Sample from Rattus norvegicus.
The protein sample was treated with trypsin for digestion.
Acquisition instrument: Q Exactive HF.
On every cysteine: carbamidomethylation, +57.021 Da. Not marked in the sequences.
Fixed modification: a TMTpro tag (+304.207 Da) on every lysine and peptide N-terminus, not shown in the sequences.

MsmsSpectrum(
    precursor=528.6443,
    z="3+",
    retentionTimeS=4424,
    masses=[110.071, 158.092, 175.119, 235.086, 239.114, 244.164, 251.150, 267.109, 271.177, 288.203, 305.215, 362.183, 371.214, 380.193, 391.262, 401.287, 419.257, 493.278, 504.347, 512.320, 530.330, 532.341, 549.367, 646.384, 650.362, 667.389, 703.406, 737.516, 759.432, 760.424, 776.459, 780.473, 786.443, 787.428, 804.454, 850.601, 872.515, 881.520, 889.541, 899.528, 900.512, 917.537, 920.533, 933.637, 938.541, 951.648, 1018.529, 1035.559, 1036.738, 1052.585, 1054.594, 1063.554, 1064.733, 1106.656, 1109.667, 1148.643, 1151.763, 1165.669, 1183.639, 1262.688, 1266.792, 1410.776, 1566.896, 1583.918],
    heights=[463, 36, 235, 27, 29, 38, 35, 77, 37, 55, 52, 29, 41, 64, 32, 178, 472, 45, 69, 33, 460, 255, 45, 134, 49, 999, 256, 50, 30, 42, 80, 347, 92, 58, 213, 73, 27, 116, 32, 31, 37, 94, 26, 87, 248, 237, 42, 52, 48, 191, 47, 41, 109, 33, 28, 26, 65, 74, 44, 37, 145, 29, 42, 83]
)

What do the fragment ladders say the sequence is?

Since the precursor at m/z 528.6443 has charge 3+, its neutral mass is 1582.911 Da.

With water plus a proton (19.018) as the starting point, the y ladder from the C-terminus reads:
y1 175.119: +156.101 = R
y2 288.203: +113.084 = L/I
y3 401.287: +113.084 = L/I
y4 530.330: +129.043 = E
y5 667.389: +137.059 = H
y6 780.473: +113.084 = L/I
y7 881.520: +101.047 = T
y8 938.541: +57.021 = G
y9 1052.585: +114.044 = N
y10 1165.669: +113.084 = L/I
Remainder from the last y ion to MH+: 418.25 = N with the terminal +304.21

Stepping through the b ions from the N-terminus, beginning from a proton (1.007):
b1 419.257: +418.250 = N with the terminal +304.21
b2 532.341: +113.084 = L/I
b3 646.384: +114.043 = N
b4 703.406: +57.022 = G
b5 804.454: +101.048 = T
b6 917.537: +113.083 = L/I
b7 1054.594: +137.057 = H
b8 1183.639: +129.045 = E
The whole peptide (MH+ - H2O) lies 382.27 above the last b ion, matching an unresolved gap

The spectrum is assigned to NLNGTLHELLR, calculated mass 1582.912 Da. Caveat: nothing in these steps tells L from I.

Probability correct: 99%
Peak labels: 110.071 is imm(H), 158.092 is y1-NH3, 175.119 is y1, 239.114 is int HE-CO, 251.150 is int LH, 267.109 is int HE, 271.177 is y2-NH3, 288.203 is y2, 305.215 is whole tag, 362.183 is int LHE-H2O, 380.193 is int LHE, 391.262 is a1, 401.287 is y3, 419.257 is b1, 493.278 is int LHEL, 504.347 is a2, 512.320 is y4-H2O, 530.330 is y4, 532.341 is b2, 646.384 is b3, 650.362 is y5-NH3, 667.389 is y5, 703.406 is b4, 776.459 is a5, 780.473 is y6, 786.443 is b5-H2O, 787.428 is b5-NH3, 804.454 is b5, 881.520 is y7, 889.541 is a6, 899.528 is b6-H2O, 900.512 is b6-NH3, 917.537 is b6, 920.533 is y8-H2O, 938.541 is y8, 1035.559 is y9-NH3, 1052.585 is y9, 1054.594 is b7, 1148.643 is y10-NH3, 1165.669 is y10, 1183.639 is b8, 1583.918 is parent